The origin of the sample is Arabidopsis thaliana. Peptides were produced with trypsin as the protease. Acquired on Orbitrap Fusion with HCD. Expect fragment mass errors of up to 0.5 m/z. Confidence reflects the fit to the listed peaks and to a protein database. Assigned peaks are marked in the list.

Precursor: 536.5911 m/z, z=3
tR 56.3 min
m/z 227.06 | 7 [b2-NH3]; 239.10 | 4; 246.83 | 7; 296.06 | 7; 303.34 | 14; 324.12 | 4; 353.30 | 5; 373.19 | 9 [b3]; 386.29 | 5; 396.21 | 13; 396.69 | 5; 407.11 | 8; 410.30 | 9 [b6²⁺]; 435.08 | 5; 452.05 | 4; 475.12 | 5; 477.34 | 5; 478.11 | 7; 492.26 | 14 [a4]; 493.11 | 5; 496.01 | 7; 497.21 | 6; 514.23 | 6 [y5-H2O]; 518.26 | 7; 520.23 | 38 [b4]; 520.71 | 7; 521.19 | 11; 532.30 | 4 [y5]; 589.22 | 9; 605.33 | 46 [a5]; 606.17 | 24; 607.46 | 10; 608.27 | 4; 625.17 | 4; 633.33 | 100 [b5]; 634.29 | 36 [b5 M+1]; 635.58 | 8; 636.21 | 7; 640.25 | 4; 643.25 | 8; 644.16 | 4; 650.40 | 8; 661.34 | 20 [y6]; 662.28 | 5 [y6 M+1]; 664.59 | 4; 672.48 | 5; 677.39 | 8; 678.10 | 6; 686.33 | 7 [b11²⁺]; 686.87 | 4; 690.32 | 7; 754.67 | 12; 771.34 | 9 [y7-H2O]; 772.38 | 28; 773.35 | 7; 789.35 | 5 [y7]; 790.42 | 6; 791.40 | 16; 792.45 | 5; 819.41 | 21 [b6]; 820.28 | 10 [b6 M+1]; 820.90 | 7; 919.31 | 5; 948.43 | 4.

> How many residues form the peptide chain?
Peptide length = 13 residues.

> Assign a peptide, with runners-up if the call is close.
SREFLWQEGHTAF (prob. 0.99)

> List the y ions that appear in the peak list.
y5, y6 and y7.

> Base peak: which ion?
m/z 633.33: b5, the first 5 residues (SREFL), charge 1+.

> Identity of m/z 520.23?
m/z 520.23 is labelled b4, which refers to the first 4 residues (SREF), charge 1+.

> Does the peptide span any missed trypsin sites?
1; cleavage was missed after R2.